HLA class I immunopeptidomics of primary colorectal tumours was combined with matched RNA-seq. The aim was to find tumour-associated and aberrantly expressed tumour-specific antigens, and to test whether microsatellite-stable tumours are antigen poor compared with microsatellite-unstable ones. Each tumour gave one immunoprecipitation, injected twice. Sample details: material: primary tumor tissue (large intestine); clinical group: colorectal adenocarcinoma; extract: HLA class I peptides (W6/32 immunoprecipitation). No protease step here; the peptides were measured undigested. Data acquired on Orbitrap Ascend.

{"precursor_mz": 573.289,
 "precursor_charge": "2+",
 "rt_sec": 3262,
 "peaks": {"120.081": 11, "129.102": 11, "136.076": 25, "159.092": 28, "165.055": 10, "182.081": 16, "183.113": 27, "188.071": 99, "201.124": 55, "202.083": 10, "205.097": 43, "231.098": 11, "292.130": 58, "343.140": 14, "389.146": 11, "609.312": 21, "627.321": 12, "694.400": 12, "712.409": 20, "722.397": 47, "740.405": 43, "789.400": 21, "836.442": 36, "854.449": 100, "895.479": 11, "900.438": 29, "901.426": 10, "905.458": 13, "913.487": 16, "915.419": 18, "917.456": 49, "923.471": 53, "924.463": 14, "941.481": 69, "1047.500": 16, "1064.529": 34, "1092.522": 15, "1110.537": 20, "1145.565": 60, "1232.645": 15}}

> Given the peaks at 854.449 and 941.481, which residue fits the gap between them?
The spacing comes out at 87.032. That corresponds to serine (S), residue mass 87.032.

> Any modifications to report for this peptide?
None.

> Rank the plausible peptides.
EVQRNLNSW
Match confidence: confident
Other possibilities: none found

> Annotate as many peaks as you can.
- imm. W, 159.092
- a2, 201.124
- int NS, 202.083
- y1, 205.097
- y2, 292.130
- y3-NH3, 389.146
- b5-H2O, 609.312
- b5, 627.321
- a6, 712.409
- b6-H2O, 722.397
- b6, 740.405
- y6, 789.400
- b7-H2O, 836.442
- b7, 854.449
- y7-NH3, 900.438
- a8, 913.487
- y7, 917.456
- b8-H2O, 923.471
- b8, 941.481
- p, 1145.565

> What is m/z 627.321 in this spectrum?
The peak at m/z 627.321 is the ion b5, which here means the first 5 residues (EVQRN), charge 1+.

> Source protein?
NLR family member X1 (NLRX1, Q86UT6), residues 916 to 924.

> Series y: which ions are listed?
y1, y2, y6 and y7.

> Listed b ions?
b5, b6, b7 and b8.